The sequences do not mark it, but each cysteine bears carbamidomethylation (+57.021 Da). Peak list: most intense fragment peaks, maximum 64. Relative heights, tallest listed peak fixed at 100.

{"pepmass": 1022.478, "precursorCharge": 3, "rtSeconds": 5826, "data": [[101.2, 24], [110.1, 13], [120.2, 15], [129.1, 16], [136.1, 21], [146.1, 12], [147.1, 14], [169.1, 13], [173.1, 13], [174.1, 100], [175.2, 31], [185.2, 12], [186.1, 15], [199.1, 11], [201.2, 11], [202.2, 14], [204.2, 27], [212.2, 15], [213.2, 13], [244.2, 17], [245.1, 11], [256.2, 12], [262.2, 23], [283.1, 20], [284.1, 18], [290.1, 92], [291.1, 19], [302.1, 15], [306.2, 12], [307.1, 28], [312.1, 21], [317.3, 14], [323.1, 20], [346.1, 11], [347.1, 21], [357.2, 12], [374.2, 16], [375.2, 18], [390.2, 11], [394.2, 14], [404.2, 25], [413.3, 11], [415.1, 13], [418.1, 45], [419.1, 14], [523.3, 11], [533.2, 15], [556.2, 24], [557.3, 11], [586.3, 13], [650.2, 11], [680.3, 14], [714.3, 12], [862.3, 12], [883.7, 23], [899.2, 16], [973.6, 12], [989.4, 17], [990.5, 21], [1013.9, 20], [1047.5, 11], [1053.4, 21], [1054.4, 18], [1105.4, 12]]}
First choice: AW[Dioxidation]QPGGAGTDFLTEAHLDLPM[Oxidation]EFESIGK (prob. 40%)
Identified fragments: 110.1 H immonium | 147.1 y1 | 186.1 y2-H2O | 204.2 y2 | 262.2 a2 | 290.1 b2 | 317.3 y3 | 390.2 a3 | 404.2 y4 | 418.1 b3 | 419.1 b3 M+1 | 533.2 y5 | 680.3 y6 | 973.6 y17++ | 1053.4 y9

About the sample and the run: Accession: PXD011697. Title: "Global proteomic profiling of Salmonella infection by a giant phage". Sample: Salmonella phage SPN3US. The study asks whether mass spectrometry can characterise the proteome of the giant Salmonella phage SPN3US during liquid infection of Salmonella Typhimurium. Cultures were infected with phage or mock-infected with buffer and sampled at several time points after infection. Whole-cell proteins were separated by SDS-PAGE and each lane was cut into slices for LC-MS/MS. Recorded for this sample: material: cells; medium: M9CA medium with glucose. Proteins were digested with trypsin. Instrument: Orbitrap Fusion Lumos. Fragments were measured at unit resolution, so match them within 0.5 m/z.